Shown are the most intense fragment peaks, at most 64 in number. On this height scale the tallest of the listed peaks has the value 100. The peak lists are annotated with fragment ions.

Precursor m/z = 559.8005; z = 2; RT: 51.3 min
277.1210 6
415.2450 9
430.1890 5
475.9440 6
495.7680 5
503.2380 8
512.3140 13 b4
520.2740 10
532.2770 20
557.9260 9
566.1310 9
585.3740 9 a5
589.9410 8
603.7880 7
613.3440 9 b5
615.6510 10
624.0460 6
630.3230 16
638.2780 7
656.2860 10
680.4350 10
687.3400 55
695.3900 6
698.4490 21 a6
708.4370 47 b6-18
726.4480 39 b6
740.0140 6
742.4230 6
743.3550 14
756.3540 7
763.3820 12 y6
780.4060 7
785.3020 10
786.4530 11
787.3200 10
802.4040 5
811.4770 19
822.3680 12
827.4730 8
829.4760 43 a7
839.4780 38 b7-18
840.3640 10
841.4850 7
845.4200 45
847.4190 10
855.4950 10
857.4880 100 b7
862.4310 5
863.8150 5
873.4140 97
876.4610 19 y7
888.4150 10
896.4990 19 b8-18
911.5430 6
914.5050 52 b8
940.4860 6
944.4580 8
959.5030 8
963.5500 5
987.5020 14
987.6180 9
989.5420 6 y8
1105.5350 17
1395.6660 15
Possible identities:
#1 ELIRTIMGW (prob. 0.99)
PTMs: none
Formula: C51H83N13O13S
Theoretical neutral mass: 1117.5954 Da
Mass error: -8.0 ppm
Intensity explained: 41%
Bond coverage: 8 of 8
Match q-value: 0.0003

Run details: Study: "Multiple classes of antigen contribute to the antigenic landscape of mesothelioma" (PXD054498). Taxonomy: Homo sapiens. Conditions of this sample: material: pleural effusion cells; clinical group: epithelioid malignant pleural mesothelioma; extract: HLA class I peptides (W6/32 immunoprecipitation). Take into account that no protease digestion was applied to these peptides. Spectra from Bruker Daltonics timsTOF series.